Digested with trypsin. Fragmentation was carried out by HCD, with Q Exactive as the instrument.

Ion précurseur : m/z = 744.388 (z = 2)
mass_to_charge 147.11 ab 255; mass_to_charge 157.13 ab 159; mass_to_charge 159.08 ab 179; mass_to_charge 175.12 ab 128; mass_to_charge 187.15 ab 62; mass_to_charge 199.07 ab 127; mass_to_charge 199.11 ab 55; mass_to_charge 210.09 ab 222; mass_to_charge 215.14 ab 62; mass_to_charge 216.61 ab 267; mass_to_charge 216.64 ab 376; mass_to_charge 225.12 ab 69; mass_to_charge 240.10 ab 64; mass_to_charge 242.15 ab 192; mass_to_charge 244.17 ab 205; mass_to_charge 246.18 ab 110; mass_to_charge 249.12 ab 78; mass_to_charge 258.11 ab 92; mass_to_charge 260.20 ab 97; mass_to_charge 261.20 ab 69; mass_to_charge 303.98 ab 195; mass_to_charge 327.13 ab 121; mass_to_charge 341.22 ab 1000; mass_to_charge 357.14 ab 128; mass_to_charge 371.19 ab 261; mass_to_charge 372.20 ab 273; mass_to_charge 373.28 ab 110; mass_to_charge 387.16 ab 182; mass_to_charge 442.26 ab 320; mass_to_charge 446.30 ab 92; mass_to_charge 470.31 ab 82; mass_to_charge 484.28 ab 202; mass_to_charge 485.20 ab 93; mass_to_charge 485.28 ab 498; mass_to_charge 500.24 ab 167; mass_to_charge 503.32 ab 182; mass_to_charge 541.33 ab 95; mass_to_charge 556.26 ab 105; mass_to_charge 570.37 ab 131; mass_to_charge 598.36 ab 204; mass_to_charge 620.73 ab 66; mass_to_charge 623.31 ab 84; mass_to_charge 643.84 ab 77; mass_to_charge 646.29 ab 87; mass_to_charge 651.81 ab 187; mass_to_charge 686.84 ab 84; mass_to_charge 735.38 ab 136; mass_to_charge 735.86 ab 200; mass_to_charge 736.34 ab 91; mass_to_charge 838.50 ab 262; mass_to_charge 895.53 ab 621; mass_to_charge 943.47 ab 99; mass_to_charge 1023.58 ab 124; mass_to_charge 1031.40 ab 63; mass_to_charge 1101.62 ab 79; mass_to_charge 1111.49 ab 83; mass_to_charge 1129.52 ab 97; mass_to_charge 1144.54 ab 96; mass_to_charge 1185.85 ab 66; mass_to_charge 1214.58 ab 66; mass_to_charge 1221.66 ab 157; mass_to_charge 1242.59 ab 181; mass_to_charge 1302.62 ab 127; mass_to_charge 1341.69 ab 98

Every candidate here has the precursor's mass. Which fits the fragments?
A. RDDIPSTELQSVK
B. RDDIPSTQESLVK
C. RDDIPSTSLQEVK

B fits best.

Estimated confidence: almost certain
Peak assignments:
y1 147.11
y2 246.18
b3 387.16
y4 446.30
b4 500.24
b10-H2O²⁺ 556.26
prec-H2O²⁺ 735.38
prec-NH3²⁺ 735.86
y10 1101.62
b10-H2O 1111.49
b10 1129.52
b11 1242.59
b12 1341.69